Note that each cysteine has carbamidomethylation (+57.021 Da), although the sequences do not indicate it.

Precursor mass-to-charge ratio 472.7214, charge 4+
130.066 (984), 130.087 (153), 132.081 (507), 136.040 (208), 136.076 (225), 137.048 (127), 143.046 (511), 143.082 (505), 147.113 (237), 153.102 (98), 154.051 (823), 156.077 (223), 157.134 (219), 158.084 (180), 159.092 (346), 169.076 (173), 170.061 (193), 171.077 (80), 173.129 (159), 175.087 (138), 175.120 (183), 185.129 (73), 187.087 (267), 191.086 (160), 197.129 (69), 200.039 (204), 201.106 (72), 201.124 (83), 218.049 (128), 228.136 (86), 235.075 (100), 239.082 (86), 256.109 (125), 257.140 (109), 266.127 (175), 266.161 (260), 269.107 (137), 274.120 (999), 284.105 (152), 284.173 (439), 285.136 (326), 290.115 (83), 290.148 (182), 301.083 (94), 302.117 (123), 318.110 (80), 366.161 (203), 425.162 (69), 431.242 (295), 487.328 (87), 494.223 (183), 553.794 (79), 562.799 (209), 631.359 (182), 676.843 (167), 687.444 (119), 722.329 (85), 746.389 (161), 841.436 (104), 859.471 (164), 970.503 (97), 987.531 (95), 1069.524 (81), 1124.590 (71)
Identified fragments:
- y1-NH3, 130.087
- y1, 147.113
- imm. W, 159.092
- y2-H2O, 266.161
- a2, 274.120
- b2-H2O, 284.105
- y2, 284.173
- b2, 302.117
- internal PMH, 366.161
- y3, 431.242
- internal PMHQ, 494.223
- y9-H2O(2+), 553.794
- y9(2+), 562.799
- y5, 631.359
- y11(2+), 676.843
- internal PMHQLD, 722.329
- y6, 746.389
- y7, 859.471
- y8-NH3, 970.503
- y8, 987.531
- y9, 1124.590
Proposed sequence: DWSM[Oxidation]PMHQLDSLFHK, 0.90; else DWSMPM[Oxidation]HQLDSLFHK, 0.05
The doubt is over which residue is modified.
Modifications: oxidation on M4; Error: +6.4 ppm; Backbone bonds with an ion: 10 of 14; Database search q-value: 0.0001; Neutral mass: 1886.856 Da; Stretches of unproven order: D1-W2, S3-M4, P5-M6, S11-L12

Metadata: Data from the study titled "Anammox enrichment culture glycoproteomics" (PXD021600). Species in the dataset: Candidatus Kuenenia stuttgartensis and Candidatus Brocadia sapporoensis. Sample details: material: enrichment culture biomass. enzyme=trypsin. Fragmentation by HCD; spectra measured on Q Exactive.